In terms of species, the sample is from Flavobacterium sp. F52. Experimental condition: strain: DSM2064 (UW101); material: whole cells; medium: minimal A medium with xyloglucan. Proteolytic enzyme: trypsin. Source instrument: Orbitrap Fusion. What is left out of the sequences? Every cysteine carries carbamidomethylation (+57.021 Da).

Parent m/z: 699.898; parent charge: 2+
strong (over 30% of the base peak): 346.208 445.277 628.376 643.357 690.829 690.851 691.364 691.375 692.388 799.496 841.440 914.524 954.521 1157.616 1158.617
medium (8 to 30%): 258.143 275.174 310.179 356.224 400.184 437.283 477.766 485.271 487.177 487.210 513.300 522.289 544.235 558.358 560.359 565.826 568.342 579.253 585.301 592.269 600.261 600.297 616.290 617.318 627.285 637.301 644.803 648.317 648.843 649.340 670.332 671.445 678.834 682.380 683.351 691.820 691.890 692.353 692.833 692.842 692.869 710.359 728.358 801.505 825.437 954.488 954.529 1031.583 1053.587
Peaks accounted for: y2 at 275.174, y3 at 346.208, y4 at 445.277, y5 at 558.358, y6 at 671.445, y7 at 799.496, y8 at 914.524, y9++ at 522.289, y10 at 1157.616, y11++ at 643.357, b3 at 356.224, b4 at 485.271, b5 at 600.297, b6 at 728.358, b7 at 841.440, b8 at 954.529, b8++ at 477.766, b9 at 1053.587, y2-NH3 at 258.143, int. NEDQ at 487.177, y10 iso1 at 1158.617
ID: LKNEDQIIVAQK
Confidence: 0.99
Monoisotopic mass: 1397.7878 Da | Matched intensity: 44% | Backbone bonds with an ion: 10 of 11 | Observed mass: 1397.781 Da